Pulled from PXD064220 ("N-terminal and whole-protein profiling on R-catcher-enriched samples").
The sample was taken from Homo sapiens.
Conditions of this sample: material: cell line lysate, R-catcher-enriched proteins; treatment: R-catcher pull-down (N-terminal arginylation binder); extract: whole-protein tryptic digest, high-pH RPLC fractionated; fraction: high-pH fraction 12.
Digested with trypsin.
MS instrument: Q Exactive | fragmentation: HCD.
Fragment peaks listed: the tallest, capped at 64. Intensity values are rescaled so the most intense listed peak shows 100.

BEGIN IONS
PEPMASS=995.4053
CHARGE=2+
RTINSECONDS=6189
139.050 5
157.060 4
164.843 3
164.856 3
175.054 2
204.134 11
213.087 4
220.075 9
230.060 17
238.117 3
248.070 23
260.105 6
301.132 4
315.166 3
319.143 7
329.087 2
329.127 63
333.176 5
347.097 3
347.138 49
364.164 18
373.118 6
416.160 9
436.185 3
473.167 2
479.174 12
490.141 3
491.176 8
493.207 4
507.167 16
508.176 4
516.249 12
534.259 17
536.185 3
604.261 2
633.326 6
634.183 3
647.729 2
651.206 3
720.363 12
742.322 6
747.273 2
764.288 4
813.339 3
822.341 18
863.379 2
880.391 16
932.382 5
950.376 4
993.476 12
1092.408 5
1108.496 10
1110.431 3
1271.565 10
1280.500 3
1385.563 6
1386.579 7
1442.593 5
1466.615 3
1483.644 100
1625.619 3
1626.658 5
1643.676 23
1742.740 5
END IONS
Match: VSC[Carbamidomethyl]C[Carbamidomethyl]AHC[Carbamidomethyl]PNEPSTSPMR - 35%
Fragment matches:
220.075: internal SC[Carbamidomethyl]-CO
230.060: internal SC[Carbamidomethyl]-H2O
248.070: internal SC[Carbamidomethyl]
319.143: a3
329.127: b3-H2O
347.138: b3
479.174: a4
507.167: b4
742.322: y13 2+
813.339: y14-H2O 2+
822.341: y14 2+
1466.615: y13-NH3
1483.644: y13
1626.658: y14-NH3
1643.676: y14